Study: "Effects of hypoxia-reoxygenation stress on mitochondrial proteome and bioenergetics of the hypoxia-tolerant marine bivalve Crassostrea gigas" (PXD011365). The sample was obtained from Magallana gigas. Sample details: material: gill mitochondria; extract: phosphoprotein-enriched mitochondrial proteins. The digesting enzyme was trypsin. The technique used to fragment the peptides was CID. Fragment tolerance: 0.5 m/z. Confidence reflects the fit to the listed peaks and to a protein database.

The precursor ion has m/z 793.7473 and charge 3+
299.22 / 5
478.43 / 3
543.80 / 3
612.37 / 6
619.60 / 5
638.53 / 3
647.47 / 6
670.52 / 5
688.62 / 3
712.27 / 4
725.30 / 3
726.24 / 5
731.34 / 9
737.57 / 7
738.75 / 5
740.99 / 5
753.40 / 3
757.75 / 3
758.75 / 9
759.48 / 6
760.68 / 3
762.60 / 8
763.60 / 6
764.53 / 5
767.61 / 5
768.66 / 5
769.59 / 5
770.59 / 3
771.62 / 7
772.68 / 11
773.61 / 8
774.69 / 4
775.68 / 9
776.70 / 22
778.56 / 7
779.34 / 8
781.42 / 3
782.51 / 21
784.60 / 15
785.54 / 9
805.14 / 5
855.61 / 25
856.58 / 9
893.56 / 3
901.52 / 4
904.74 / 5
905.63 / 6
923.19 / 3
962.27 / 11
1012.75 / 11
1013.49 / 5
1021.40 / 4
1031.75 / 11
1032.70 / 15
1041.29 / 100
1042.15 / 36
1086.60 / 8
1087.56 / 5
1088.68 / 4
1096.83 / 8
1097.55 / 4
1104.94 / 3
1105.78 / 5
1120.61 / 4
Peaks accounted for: {"b2": 299.22, "y11 2+": 612.37, "b12 2+": 647.47, "b6": 670.52, "b7-H2O": 753.40, "y14 2+": 769.59, "y15 2+": 805.14, "y16 2+": 855.61, "y18 2+": 962.27, "y19 2+": 1012.75, "y20 2+": 1041.29, "y10": 1086.60, "y10 isotope": 1087.56}
Best candidate: (cam)-LQGTNVTANSLHPGVVDTELTR
Confidence: 0.80
Close rivals: something else (prob. 0.20)